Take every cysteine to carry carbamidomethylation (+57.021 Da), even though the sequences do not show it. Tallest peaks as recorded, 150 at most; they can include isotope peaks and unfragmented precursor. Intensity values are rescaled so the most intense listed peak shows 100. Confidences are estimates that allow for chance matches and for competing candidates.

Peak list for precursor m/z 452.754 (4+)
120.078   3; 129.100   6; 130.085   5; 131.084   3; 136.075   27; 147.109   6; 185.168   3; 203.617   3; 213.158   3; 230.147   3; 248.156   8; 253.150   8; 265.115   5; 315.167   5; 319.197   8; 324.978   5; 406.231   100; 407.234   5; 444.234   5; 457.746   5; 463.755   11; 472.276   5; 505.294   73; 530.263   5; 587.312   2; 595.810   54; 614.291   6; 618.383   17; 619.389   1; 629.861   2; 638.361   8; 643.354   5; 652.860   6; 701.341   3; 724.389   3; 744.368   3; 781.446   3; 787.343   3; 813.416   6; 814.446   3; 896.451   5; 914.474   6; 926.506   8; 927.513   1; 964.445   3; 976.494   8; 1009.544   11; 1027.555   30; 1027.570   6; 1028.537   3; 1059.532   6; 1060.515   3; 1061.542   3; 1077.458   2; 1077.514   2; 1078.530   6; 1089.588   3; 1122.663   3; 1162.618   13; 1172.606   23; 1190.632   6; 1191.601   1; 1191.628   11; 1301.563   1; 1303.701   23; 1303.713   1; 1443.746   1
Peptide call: AKDRNDLITYLVSATK
Probability: 99%
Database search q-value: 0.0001 | Neutral mass: 1806.987 Da | Residues whose order the peaks leave open: A1-D3, R4-L7, T15-K16
Marked peaks: 248.156 (y2) | 319.197 (y3) | 406.231 (y4) | 203.617 (y4^2+) | 505.294 (y5) | 253.150 (y5^2+) | 618.383 (y6) | 781.446 (y7) | 315.167 (b3) | 813.416 (b7) | 926.506 (b8) | 463.755 (b8^2+) | 1027.555 (b9) | 1190.632 (b10) | 595.810 (b10^2+) | 1303.701 (b11) | 130.085 (y1-17) | 230.147 (y2-18) | 1009.544 (b9-18) | 1172.606 (b10-18) | 643.354 (b11-18^2+) | 1162.618 (a10) | 213.158 (int LV) | 136.075 (immonium Y) | 407.234 (y4 M+1) | 619.389 (y6 M+1) | 927.513 (b8 M+1)

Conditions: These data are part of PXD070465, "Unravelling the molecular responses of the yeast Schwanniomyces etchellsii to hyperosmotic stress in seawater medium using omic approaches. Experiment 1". The peptides come from proteins digested with trypsin. What were the spectra measured on? TripleTOF 6600+.